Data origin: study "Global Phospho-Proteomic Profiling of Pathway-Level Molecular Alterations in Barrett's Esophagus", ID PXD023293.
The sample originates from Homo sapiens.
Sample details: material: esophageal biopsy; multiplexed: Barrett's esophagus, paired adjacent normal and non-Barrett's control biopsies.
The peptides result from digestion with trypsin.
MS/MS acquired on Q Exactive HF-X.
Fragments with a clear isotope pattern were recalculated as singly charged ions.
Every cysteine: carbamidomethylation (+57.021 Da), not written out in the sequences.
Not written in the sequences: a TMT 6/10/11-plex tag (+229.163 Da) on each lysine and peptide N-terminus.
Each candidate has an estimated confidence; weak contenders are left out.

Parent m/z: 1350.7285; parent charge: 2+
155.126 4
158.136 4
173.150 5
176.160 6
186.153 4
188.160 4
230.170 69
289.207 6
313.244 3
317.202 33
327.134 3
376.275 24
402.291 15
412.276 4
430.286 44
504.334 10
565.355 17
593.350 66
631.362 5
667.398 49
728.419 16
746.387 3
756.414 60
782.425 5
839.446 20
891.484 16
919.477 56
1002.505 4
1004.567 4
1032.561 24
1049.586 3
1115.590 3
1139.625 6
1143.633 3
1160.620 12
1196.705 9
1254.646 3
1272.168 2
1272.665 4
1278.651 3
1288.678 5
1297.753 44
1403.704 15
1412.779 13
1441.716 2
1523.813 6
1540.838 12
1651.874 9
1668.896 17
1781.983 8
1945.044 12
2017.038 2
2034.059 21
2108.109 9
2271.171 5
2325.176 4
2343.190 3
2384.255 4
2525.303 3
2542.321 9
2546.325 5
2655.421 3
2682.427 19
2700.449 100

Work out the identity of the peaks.
376.275 → y1+ +K
504.334 → y2+ +Q
667.398 → y3+ +Y
782.425 → y4+ +D
839.446 → y5+ +G
1196.705 → y6+ +K
1297.753 → y7+ +T
1412.779 → y8+ +D
1540.838 → y9+ +Q
1668.896 → y10+ +Q
1781.983 → y11+ +I
1945.044 → y12+ +Y
2108.109 → y13+ +Y
2271.171 → y14+ +Y
2384.255 → y15+ +L
317.202 → b1+ +S
430.286 → b2+ +L
593.350 → b3+ +Y
756.414 → b4+ +Y
919.477 → b5+ +Y
1032.561 → b6+ +I
1160.620 → b7+ +Q
1288.678 → b8+ +Q
1403.704 → b9+ +D
2034.059 → b13+
2325.176 → b15+ +YQ
1523.813 → y9-NH3+
1651.874 → y10-NH3+
412.276 → b2-H2O+
2017.038 → b13-NH3+
289.207 → a1+
402.291 → a2+
565.355 → a3+
728.419 → a4+
891.484 → a5+
1004.567 → a6+
2700.449 → parent+
327.134 → int(YY)
631.362 → int(DTKG)
230.170 → cleaved tag

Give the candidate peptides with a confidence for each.
#1 SLYYYIQQDTKGDYQK (prob. 0.99)

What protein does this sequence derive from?
Annexin A2 (ANXA2, P07355), residues 314 to 329 (other genes whose proteins hold it: 1).